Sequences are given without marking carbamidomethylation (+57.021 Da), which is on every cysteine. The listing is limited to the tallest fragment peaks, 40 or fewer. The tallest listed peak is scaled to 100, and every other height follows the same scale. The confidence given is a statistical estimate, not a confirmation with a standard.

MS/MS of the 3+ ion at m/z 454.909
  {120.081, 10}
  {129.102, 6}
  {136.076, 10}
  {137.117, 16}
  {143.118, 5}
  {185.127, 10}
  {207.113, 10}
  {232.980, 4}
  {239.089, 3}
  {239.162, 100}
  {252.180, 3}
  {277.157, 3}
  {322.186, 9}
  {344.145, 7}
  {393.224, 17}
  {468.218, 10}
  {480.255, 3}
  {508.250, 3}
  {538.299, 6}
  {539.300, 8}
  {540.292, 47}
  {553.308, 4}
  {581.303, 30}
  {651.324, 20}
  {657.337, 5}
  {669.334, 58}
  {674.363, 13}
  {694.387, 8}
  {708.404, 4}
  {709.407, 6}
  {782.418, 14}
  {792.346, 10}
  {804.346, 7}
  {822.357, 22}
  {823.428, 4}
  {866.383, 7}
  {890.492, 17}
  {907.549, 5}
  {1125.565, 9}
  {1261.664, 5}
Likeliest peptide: TK[+8.0142]DDIIEFAHR[+10.0083]
Estimated confidence: confident, 99%
Could also be: none in contention
Bonds covered: 9 of 10; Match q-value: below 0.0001; Measured neutral mass: 1361.705 Da; Order taken from the database: none
Peak annotations: 120.081: immonium F, 185.127: y1, 322.186: y2, 344.145: internal DDI, 393.224: y3, 468.218: b4, 480.255: internal K[+8.0142]DDI, 540.292: y4, 553.308: a5, 581.303: b5, 651.324: y5-H2O, 669.334: y5, 694.387: b6, 782.418: y6, 823.428: b7, 1125.565: y9, 1261.664: y10

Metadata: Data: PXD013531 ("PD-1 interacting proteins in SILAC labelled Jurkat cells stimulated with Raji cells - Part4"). The analysed material came from Homo sapiens. The study identifies proteins that interact with PD-1 in Jurkat T cells expressing Twin-Strep-tagged PD-1 after contact with SILAC heavy-labelled Raji B cells, expressing or lacking PD-L1, that present the superantigen SEE. Cells were analysed before stimulation and after 2 min of stimulation, in three independent replicates. Sample conditions: strain: Jurkat T cells with heavy-labelled Raji B cells; material: PD-1-OST affinity-purified complexes from cell lysate; extract: Strep-Tactin affinity purification. Proteolysis: trypsin. The mass spectrometer used for acquisition was Orbitrap Fusion Lumos. Note that fragments of known charge are reported as if singly charged.